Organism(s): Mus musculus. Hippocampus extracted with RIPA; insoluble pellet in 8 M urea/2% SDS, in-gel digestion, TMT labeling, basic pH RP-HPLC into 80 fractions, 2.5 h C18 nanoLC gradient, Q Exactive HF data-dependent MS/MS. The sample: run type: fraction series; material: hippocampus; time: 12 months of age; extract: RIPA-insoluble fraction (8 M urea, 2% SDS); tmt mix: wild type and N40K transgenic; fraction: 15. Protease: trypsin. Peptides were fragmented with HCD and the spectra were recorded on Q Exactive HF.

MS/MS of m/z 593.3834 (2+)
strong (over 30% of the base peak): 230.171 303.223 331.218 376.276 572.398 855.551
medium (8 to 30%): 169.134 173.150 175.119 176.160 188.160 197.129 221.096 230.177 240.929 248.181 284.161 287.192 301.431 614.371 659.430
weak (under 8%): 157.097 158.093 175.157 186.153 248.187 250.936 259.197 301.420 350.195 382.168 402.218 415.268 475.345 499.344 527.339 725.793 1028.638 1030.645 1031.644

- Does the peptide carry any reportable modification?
  Yes. On the peptide: a TMT 6/10/11-plex tag on the N-terminus and a TMT 6/10/11-plex tag on K7.

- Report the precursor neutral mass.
  M = (m/z − 1.00728) × 2 = 1184.752 Da.

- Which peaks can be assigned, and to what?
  {"230.171": "tag ion", "572.398": "y3", "331.218": "b1", "303.223": "a1", "376.276": "y1", "855.551": "y6", "659.430": "y4", "169.134": "PV-CO internal", "284.161": "PVS internal", "614.371": "b4", "197.129": "PV internal", "527.339": "b3", "475.345": "y2", "499.344": "a3"}

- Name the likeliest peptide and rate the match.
  (+229.16)-TPVSPVK(+229.16)
ID confidence: 0.98
Other possibilities: -

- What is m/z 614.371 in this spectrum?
  For m/z 614.371, the assignment is b4: the first 4 residues (TPVS), charge 1+.